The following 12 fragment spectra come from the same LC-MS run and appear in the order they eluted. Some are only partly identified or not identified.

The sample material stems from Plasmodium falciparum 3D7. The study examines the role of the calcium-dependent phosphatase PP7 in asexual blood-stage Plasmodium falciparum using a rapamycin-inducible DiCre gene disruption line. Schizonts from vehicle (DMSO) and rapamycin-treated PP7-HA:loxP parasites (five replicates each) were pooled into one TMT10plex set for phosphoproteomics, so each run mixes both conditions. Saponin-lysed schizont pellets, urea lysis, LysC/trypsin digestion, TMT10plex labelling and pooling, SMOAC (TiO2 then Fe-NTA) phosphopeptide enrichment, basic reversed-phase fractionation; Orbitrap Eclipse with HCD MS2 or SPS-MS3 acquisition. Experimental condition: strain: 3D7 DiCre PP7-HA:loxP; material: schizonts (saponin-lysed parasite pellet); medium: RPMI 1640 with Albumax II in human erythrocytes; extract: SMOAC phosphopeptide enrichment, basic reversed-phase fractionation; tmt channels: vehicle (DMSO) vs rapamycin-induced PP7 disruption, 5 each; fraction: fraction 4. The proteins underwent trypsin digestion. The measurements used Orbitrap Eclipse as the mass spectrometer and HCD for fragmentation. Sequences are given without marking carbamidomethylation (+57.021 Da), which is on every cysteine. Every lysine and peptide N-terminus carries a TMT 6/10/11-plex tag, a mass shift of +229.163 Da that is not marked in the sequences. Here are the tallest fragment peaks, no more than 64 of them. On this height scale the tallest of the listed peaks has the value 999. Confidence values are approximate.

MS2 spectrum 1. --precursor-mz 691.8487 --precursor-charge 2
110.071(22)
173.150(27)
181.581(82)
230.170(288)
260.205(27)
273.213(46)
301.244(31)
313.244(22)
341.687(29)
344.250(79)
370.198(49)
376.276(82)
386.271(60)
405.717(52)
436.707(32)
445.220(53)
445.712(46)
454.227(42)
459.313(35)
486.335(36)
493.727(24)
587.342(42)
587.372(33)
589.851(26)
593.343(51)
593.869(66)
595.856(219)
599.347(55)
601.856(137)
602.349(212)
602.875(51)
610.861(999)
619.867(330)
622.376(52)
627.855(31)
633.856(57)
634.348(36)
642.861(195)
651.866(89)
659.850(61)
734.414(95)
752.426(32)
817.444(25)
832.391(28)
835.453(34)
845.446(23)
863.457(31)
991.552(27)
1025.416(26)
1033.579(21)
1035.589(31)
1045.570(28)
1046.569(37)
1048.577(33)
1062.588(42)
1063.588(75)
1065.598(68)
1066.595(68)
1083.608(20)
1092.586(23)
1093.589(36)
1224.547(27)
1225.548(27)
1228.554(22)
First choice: RGSS[Phospho]YM[Oxidation]K
How sure: very low
Other candidates: RGS[Phospho]SYM[Oxidation]K (very low); RGSSY[Phospho]M[Oxidation]K (very low)
Neutral mass: 1381.683 Da
Assigned peaks (first sequence): 376.28 y1, 386.27 b1, 459.31 y2-CH4SO, 622.38 y3-CH4SO, 599.35 b4-H3PO4, 642.86 parent-H3PO4++, 659.85 parent-CH4SO++, 230.17 intact tag

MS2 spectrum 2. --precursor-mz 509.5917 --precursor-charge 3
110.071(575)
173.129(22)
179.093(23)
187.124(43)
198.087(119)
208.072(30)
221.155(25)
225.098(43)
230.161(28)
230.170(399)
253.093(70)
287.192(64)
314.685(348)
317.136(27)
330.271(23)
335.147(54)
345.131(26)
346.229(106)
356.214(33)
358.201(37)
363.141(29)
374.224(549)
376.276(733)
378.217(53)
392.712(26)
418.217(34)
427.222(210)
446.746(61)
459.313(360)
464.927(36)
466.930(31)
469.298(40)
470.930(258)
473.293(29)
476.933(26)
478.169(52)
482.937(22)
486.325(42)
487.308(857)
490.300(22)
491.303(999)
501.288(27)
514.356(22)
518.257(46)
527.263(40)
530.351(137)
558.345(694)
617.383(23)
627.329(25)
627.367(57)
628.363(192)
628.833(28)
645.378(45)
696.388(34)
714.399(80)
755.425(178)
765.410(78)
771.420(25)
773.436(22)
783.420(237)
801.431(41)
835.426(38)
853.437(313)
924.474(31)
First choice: GSIASS[Phospho]SHDK
How sure: fairly high
Other candidates: GSIASSS[Phospho]HDK (very low)
Neutral mass: 1525.753 Da
Residues whose order the peaks leave open: none
Assigned peaks (first sequence): 376.28 y1, 491.30 y2, 628.36 y3, 314.69 y3++, 358.20 y4++, 287.19 b1, 374.22 b2, 487.31 b3, 558.35 b4, 645.38 b5, 473.29 y2-H2O, 392.71 y5-H3PO4++, 356.21 b2-H2O, 469.30 b3-H2O, 627.37 b5-H2O, 714.40 b6-H3PO4, 801.43 b7-H3PO4, 527.26 b9-H3PO4++, 346.23 a2, 459.31 a3, 530.35 a4, 617.38 a5, 476.93 parent-H3PO4+++, 225.10 SH internal, 253.09 HD internal, 110.07 immonium H, 230.17 intact tag

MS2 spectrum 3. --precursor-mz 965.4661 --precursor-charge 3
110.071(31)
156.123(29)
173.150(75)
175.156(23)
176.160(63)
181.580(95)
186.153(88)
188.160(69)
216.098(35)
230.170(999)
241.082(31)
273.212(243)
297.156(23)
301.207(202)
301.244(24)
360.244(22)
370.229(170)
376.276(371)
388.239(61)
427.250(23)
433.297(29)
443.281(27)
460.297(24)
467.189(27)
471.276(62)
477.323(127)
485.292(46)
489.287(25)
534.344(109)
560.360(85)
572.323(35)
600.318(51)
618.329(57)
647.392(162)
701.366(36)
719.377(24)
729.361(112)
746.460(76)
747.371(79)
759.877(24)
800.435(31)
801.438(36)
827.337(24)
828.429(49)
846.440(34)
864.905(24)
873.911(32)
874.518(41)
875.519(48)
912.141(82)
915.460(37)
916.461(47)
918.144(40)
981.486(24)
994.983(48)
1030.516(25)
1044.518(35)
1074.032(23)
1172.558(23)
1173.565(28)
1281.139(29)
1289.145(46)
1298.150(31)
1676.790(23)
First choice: ASTEEVSQERSENSIQVS[Phospho]M[Oxidation]TK
How sure: low
Other candidates: ASTEEVSQERSENS[Phospho]IQVSM[Oxidation]TK (very low); ASTEEVS[Phospho]QERSENSIQVSM[Oxidation]TK (very low)
Neutral mass: 2893.376 Da
Assigned peaks (first sequence): 376.28 y1, 477.32 y2, 301.21 b1, 388.24 b2, 489.29 b3, 618.33 b4, 747.37 b5, 846.44 b6, 1676.79 b13, 460.30 y2-NH3, 560.36 y3-CH4SO, 370.23 b2-H2O, 471.28 b3-H2O, 600.32 b4-H2O, 729.36 b5-H2O, 828.43 b6-H2O, 915.46 b7-H2O, 1172.56 b9-H2O, 273.21 a1, 360.24 a2, 719.38 a5, 230.17 intact tag, 1173.57 b9-H2O iso1

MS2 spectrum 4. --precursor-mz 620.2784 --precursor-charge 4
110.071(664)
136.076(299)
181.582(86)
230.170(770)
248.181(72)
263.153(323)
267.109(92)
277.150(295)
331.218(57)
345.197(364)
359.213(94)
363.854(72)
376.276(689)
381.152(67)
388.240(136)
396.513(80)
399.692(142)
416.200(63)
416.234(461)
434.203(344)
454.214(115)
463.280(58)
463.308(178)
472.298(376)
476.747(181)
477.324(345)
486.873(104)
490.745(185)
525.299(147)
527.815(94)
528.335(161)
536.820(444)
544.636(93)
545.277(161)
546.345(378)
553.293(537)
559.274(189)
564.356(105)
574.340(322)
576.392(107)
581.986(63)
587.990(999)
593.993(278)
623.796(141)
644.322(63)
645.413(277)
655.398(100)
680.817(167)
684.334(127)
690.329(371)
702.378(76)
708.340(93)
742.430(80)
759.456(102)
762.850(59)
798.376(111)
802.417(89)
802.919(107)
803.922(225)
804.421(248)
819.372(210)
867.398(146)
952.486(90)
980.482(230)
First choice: DAHMNS[Phospho]LHENYNVS[Phospho]TK
How sure: high
Other candidates: -
Neutral mass: 2477.084 Da
Residues whose order the peaks leave open: S6-N10, Y11-V13
Assigned peaks: 376.28 y1, 477.32 y2, 644.32 y3, 345.20 b1, 416.23 b2, 553.29 b3, 277.15 b3++, 684.33 b4, 798.38 b5, 399.69 b5++, 486.87 b10+++, 546.35 y3-H3PO4, 645.41 y4-H3PO4, 759.46 y5-H3PO4, 867.40 b6-H3PO4, 434.20 b6-H3PO4++, 980.48 b7-H3PO4, 490.75 b7-H3PO4++, 559.27 b8-H3PO4++, 623.80 b9-H3PO4++, 680.82 b10-H3PO4++, 819.37 b12-H3PO4++, 388.24 a2, 525.30 a3, 267.11 HE internal, 381.15 HEN internal, 110.07 immonium H, 136.08 immonium Y, 230.17 intact tag

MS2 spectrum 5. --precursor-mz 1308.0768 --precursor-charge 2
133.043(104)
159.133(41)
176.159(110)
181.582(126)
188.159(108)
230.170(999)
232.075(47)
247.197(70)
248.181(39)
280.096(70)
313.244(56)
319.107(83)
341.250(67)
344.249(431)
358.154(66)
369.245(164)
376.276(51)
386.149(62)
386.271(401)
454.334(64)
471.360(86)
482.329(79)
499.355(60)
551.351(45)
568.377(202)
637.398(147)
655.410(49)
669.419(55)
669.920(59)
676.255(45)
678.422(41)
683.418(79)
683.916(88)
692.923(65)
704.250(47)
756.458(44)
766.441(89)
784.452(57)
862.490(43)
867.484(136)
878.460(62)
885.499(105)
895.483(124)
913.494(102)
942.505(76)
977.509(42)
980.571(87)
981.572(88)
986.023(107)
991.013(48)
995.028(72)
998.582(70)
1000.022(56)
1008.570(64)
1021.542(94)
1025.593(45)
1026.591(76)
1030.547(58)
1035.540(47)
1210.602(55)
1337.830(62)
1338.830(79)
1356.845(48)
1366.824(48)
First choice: RLS[Phospho]SEEIKPAGCCS[Phospho]AACT
How sure: low
Other candidates: RLSS[Phospho]EEIKPAGCCS[Phospho]AACT (very low)
Neutral mass: 2614.139 Da
Assigned peaks (first sequence): 280.10 y2, 386.27 b1, 499.36 b2, 482.33 b2-NH3, 568.38 b3-H3PO4, 655.41 b4-H3PO4, 784.45 b5-H3PO4, 913.49 b6-H3PO4, 1026.59 b7-H3PO4, 471.36 a2, 133.04 immonium C(cam), 230.17 intact tag

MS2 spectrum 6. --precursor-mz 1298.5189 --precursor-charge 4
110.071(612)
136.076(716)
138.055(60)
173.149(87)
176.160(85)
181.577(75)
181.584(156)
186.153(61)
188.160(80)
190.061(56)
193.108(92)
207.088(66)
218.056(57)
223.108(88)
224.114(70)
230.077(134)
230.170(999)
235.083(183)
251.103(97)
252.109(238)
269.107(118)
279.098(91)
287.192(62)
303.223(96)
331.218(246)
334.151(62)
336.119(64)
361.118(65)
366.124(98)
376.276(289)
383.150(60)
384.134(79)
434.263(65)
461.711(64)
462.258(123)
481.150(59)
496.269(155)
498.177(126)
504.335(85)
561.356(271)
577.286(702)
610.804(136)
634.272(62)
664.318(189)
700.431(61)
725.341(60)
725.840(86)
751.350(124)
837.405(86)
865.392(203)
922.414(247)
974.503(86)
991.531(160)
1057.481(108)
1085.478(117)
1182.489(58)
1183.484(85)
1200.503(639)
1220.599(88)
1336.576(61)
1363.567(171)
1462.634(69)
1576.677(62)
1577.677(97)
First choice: TMDSSNGYDYVNHMDNVQYS[Phospho]YDTEEDEDDNDNDNCRGQK
How sure: low
Other candidates: TMDSSNGYDYVNHMDNVQYSYDT[Phospho]EEDEDDNDNDNCRGQK (very low); TMDSSNGYDYVNHMDNVQYSY[Phospho]DTEEDEDDNDNDNCRGQK (very low); TMDSSNGYDYVNHMDNVQY[Phospho]SYDTEEDEDDNDNDNCRGQK (very low)
Neutral mass: 5190.046 Da
Assigned peaks (first sequence): 376.28 y1, 504.34 y2, 561.36 y3, 991.53 y6, 496.27 y6++, 1220.60 y8, 610.80 y8++, 725.34 y10++, 331.22 b1, 462.26 b2, 577.29 b3, 664.32 b4, 751.35 b5, 865.39 b6, 922.41 b7, 1085.48 b8, 1200.50 b9, 1363.57 b10, 1462.63 b11, 1576.68 b12, 700.43 y4-NH3, 974.50 y6-NH3, 1182.49 b9-H2O, 1183.48 b9-NH3, 303.22 a1, 434.26 a2, 1057.48 a8, 224.11 NH-CO internal, 230.08 DN internal, 251.10 YD-CO internal, 252.11 NH internal, 269.11 HM internal, 279.10 YD internal, 336.12 GYD internal, 361.12 MDN internal, 383.15 NHM internal, 384.13 HMD internal, 498.18 NHMD internal, 110.07 immonium H, 136.08 immonium Y, 230.17 intact tag, 725.84 y10++ iso1, 1577.68 b12 iso1

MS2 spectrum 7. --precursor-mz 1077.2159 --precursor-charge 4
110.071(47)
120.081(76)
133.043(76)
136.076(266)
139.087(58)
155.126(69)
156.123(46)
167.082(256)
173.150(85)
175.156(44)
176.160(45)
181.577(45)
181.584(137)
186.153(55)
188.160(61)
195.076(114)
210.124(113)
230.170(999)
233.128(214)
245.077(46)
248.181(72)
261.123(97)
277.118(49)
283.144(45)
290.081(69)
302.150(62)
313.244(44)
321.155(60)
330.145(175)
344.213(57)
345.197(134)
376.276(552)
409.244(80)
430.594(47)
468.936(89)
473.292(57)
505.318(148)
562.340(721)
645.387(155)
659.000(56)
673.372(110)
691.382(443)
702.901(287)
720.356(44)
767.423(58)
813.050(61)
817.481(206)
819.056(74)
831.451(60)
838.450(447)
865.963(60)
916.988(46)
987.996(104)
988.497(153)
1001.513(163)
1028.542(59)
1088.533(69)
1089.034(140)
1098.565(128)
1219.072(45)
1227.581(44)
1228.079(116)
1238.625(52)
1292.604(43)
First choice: DKDKDDEQS[Phospho]EDSNYDECEAS[Phospho]PYFEGEK
How sure: fairly high
Other candidates: -
Neutral mass: 4304.834 Da
Residues whose order the peaks leave open: K2-D3, K4-D5, S9-S20
Assigned peaks: 376.28 y1, 505.32 y2, 562.34 y3, 691.38 y4, 838.45 y5, 1001.51 y6, 1098.57 y7, 345.20 b1, 817.48 b3, 409.24 b3++, 645.39 b5++, 430.59 b5+++, 702.90 b6++, 468.94 b6+++, 767.42 b7++, 831.45 b8++, 673.37 y4-H2O, 1238.63 y9-H3PO4, 865.96 b9-H3PO4++, 988.00 b11-H3PO4++, 1088.53 b13-H3PO4++, 1227.58 b15-H3PO4++, 233.13 PY-CO internal, 245.08 DE internal, 261.12 PY internal, 277.12 FE internal, 290.08 EC internal, 473.29 KD internal, 120.08 immonium F, 133.04 immonium C(cam), 136.08 immonium Y, 230.17 intact tag, 988.50 b11-H3PO4++ iso1, 1089.03 b13-H3PO4++ iso1, 1228.08 b15-H3PO4++ iso1

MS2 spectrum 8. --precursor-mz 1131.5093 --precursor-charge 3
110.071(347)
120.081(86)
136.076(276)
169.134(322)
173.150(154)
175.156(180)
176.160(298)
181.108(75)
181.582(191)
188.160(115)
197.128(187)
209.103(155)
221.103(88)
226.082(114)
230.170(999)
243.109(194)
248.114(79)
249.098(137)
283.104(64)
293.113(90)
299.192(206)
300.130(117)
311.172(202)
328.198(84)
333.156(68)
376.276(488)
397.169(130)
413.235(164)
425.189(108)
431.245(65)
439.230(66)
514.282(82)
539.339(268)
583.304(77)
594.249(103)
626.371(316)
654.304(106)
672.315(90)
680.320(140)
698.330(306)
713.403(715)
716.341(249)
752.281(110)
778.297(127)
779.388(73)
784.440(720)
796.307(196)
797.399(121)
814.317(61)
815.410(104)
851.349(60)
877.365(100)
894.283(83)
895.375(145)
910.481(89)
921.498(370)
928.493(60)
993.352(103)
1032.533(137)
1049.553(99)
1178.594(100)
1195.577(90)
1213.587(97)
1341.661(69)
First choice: S[Phospho]NTSDVLS[Phospho]SEPVNQGFYEQHASSYK
How sure: low
Other candidates: S[Phospho]NTSDVLSS[Phospho]EPVNQGFYEQHASSYK (very low); S[Phospho]NTS[Phospho]DVLSSEPVNQGFYEQHASSYK (very low)
Neutral mass: 3391.506 Da
Assigned peaks (first sequence): 376.28 y1, 539.34 y2, 626.37 y3, 713.40 y4, 784.44 y5, 921.50 y6, 1049.55 y7, 1178.59 y8, 1341.66 y9, 397.17 b1, 814.32 b5, 1032.53 y7-NH3, 413.24 b2-H3PO4, 514.28 b3-H3PO4, 594.25 b3-H2O, 716.34 b5-H3PO4, 796.31 b5-H2O, 815.41 b6-H3PO4, 895.38 b6-H2O, 928.49 b7-H3PO4, 169.13 PV-CO internal, 181.11 HA-CO internal, 197.13 PV internal, 209.10 HA internal, 243.11 NQ internal, 293.11 YE internal, 300.13 NQG internal, 311.17 PVN internal, 333.16 QGF internal, 439.23 PVNQ internal, 110.07 immonium H, 120.08 immonium F, 136.08 immonium Y, 230.17 intact tag

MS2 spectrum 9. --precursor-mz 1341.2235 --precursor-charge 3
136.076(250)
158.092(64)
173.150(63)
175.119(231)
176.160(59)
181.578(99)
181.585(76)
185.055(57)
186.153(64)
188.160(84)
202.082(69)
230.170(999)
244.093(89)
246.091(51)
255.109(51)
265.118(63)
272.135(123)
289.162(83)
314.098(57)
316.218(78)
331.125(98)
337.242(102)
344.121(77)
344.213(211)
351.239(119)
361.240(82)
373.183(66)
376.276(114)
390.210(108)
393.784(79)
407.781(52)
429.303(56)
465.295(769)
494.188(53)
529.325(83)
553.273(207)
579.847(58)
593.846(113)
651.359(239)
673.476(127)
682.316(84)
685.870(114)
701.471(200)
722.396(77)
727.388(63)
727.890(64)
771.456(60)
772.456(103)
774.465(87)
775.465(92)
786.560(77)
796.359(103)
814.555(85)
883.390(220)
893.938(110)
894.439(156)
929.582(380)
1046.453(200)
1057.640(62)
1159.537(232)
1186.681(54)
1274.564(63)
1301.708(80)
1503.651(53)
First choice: NKIDQEDS[Phospho]TMS[Phospho]DEYNMNNDLYSNEYTNR
How sure: low
Other candidates: NKIDQEDS[Phospho]TMSDEY[Phospho]NMNNDLYSNEYTNR (very low); NKIDQEDS[Phospho]T[Phospho]MSDEYNMNNDLYSNEYTNR (very low)
Neutral mass: 4020.649 Da
Assigned peaks (first sequence): 175.12 y1, 289.16 y2, 390.21 y3, 553.27 y4, 682.32 y5, 796.36 y6, 883.39 y7, 1046.45 y8, 1159.54 y9, 1274.56 y10, 344.21 b1, 701.47 b2, 351.24 b2++, 814.56 b3, 407.78 b3++, 929.58 b4, 465.30 b4++, 1057.64 b5, 529.33 b5++, 1186.68 b6, 593.85 b6++, 1301.71 b7, 651.36 b7++, 158.09 y1-NH3, 272.14 y2-NH3, 373.18 y3-NH3, 685.87 b8-H3PO4++, 316.22 a1, 673.48 a2, 786.56 a3, 202.08 SN internal, 244.09 DQ internal, 246.09 NM internal, 265.12 YT internal, 331.13 SNE internal, 344.12 NND internal, 494.19 YSNE internal, 136.08 immonium Y, 230.17 intact tag

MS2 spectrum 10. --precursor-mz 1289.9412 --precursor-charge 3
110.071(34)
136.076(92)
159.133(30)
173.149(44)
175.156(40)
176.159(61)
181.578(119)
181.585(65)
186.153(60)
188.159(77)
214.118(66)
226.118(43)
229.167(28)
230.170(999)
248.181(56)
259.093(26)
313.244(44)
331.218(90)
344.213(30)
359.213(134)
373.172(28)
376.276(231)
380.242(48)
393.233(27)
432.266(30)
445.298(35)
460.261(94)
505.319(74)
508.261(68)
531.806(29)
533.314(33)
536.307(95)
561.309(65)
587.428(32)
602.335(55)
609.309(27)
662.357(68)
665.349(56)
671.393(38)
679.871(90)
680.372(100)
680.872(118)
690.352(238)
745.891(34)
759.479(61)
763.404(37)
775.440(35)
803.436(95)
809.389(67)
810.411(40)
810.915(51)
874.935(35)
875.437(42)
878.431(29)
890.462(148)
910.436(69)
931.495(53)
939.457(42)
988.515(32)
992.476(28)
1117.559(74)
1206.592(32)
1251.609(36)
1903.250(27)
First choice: KGDNTSLS[Phospho]DMEEEYVNVNVNVNDEEEK
How sure: low
Other candidates: KGDNTS[Phospho]LSDMEEEYVNVNVNVNDEEEK (very low); KGDNT[Phospho]SLSDMEEEYVNVNVNVNDEEEK (very low)
Neutral mass: 3866.802 Da
Assigned peaks (first sequence): 376.28 y1, 505.32 y2, 763.40 y4, 878.43 y5, 992.48 y6, 587.43 b1, 759.48 b3, 380.24 b3++, 679.87 b9-H3PO4++, 136.08 immonium Y, 230.17 intact tag, 680.37 b9-H3PO4++ iso1, 680.87 b9-H3PO4++ iso2

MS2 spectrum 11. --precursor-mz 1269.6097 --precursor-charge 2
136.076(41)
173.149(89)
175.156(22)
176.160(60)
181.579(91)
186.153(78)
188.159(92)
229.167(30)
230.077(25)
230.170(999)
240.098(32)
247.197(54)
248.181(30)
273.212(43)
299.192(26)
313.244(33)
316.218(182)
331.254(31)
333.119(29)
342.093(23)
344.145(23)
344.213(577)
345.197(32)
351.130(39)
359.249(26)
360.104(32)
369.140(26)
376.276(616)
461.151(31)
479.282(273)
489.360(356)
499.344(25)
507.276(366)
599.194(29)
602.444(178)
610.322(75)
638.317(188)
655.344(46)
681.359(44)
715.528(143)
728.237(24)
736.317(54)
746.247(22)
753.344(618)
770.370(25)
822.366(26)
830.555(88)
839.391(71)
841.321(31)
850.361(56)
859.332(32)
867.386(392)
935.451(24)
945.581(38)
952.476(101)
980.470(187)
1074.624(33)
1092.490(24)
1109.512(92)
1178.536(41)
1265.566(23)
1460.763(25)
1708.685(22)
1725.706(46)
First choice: NYMDNLES[Phospho]STEDDIIIK
How sure: medium
Other candidates: NYMDNLESS[Phospho]TEDDIIIK (very low); NYMDNLESST[Phospho]EDDIIIK (very low)
Neutral mass: 2537.205 Da
Assigned peaks (first sequence): 376.28 y1, 489.36 y2, 602.44 y3, 715.53 y4, 830.56 y5, 945.58 y6, 1074.62 y7, 344.21 b1, 507.28 b2, 638.32 b3, 753.34 b4, 867.39 b5, 980.47 b6, 1109.51 b7, 359.25 y1-NH3, 1460.76 y11-H3PO4, 736.32 b4-NH3, 850.36 b5-NH3, 1092.49 b7-NH3, 1178.54 b8-H3PO4, 1265.57 b9-H3PO4, 1725.71 b13-H3PO4, 316.22 a1, 479.28 a2, 610.32 a3, 839.39 a5, 952.48 a6, 230.08 DN internal, 342.09 EDD-H2O internal, 344.15 DDI internal, 360.10 EDD internal, 461.15 TEDD internal, 136.08 immonium Y, 230.17 intact tag

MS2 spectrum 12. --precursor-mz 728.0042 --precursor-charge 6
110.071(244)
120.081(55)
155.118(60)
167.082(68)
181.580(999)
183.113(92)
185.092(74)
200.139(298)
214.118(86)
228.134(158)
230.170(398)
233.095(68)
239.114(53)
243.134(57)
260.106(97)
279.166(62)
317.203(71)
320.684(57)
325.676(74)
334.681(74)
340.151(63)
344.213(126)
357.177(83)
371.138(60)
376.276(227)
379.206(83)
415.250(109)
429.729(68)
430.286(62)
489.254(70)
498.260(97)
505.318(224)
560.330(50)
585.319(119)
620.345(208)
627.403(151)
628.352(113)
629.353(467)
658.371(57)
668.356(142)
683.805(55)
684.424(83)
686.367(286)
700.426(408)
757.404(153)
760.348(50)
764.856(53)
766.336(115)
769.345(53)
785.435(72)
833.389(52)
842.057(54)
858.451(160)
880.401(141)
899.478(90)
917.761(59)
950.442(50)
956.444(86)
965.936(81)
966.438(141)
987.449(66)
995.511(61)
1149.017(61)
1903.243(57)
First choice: NAS[Phospho]TTVNIEMQNIDNIDHIHEHSCEGVHTHDEK
How sure: low
Other candidates: NAST[Phospho]TVNIEMQNIDNIDHIHEHSCEGVHTHDEK (very low); NASTT[Phospho]VNIEMQNIDNIDHIHEHSCEGVHTHDEK (very low)
Neutral mass: 4361.982 Da
Assigned peaks (first sequence): 376.28 y1, 505.32 y2, 620.35 y3, 757.40 y4, 379.21 y4++, 858.45 y5, 429.73 y5++, 995.51 y6, 498.26 y6++, 965.94 y14++, 917.76 y21+++, 344.21 b1, 415.25 b2, 489.25 y6-H2O++, 585.32 b4-H3PO4, 686.37 b5-H3PO4, 766.34 b5-H2O, 785.44 b6-H3PO4, 899.48 b7-H3PO4, 357.18 NIE internal, 110.07 immonium H, 230.17 intact tag, 966.44 y14++ iso1